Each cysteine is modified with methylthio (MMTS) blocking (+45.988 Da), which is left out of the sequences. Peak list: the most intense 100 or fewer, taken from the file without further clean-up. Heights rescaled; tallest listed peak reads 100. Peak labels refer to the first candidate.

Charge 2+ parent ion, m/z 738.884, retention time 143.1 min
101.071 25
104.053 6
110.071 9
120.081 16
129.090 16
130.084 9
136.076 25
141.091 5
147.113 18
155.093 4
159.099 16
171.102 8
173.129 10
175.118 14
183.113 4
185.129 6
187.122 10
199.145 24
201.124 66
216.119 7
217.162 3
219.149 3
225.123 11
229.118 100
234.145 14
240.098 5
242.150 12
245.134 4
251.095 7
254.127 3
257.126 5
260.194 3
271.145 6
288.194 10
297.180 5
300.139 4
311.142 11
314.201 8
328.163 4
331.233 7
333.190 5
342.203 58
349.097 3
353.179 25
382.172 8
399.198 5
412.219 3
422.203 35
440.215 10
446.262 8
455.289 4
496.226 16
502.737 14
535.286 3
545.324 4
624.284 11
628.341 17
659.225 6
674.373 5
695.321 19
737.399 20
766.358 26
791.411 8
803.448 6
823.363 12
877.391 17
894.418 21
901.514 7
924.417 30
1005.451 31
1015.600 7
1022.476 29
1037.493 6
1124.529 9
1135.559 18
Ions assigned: y(1) 147.113, y(2) 234.145, y(4) 496.226, y(5) 624.284, y(6) 695.321, y(7) 766.358, y(8) 894.418, y(9) 1022.476, y(10) 1135.559, b(2) 229.118, b(3) 342.203, b(4) 455.289, y(1)-NH3 130.084, y(8)-NH3 877.391, y(9)-NH3 1005.451, y(9)-H2O(2+) 502.737, a(2) 201.124, internal IQ 242.150, internal QQ 257.126, internal QQA 328.163, internal AQC 349.097, internal QQAA 399.198, immonium Q 101.071
Ranked matches:
1. DLLIQQAAQCLSK (prob. 99%)
Theoretical neutral mass: 1475.7476 Da | Backbone bonds with an ion: 10 of 12 | Protein: Nuclear calmodulin-binding protein (URP, Q9YHD2) | Observed mass: 1475.753 Da

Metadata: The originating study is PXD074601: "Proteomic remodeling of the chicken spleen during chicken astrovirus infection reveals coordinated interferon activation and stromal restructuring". organism=Gallus gallus. Cleaved with trypsin. Instrument for these spectra: Q Exactive.